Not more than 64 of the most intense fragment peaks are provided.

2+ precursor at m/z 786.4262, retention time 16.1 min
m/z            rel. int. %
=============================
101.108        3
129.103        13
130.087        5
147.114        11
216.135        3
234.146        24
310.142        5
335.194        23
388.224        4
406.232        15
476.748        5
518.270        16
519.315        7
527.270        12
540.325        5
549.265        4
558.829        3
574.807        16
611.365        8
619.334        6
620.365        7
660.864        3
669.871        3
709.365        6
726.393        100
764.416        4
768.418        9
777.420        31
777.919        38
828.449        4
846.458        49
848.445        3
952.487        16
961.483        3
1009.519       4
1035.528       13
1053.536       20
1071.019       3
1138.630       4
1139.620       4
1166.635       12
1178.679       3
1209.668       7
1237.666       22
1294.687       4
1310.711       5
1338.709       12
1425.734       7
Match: RGNIVADPETLATSK (0.99)
Modifications: none
Elemental formula: C66H114N20O24
Error: +4.0 ppm
Share of listed intensity explained: 91%
Cleavages seen: 9 of 14
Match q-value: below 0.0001
Protein's organism: Acididesulfobacillus acetoxydans
Measured neutral mass: 1570.838 Da
Order not shown by the fragments: R1-V5, P8-E9
Peak labels: 726.39 is b7; 846.46 is y8; 777.92 is p-NH3++; 777.42 is p-H2O++; 234.15 is y2; 335.19 is y3; 1237.67 is b12; 1053.54 is b10; 952.49 is b9; 518.27 is b10-H2O++; 574.81 is b11-H2O++; 406.23 is y4; 129.10 is y1-H2O; 1035.53 is b10-H2O; 1166.64 is b11; 1338.71 is b13; 527.27 is b10++; 147.11 is y1; 611.37 is b6; 620.37 is y6; 1425.73 is b14; 519.32 is y5; 1209.67 is a12; 619.33 is b12++; 709.37 is b7-NH3; 130.09 is y1-NH3; 476.75 is b9++; 540.33 is b5; 1310.71 is a13; 388.22 is y4-H2O; 828.45 is y8-H2O; 1138.63 is a11; 101.11 is imm(K); 961.48 is y9; 216.14 is y2-H2O

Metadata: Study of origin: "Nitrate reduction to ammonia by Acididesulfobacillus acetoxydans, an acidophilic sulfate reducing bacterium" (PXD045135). Sample species: Acididesulfobacillus acetoxydans. Sample details: strain: DSM 29876; material: cells; medium: anoxic basal medium with glycerol and yeast extract; time: mid-exponential phase; treatment: nitrate as electron acceptor (20 mM nitrate). Protease used: trypsin. The instrument was Orbitrap Exploris 480, and the fragmentation method was HCD.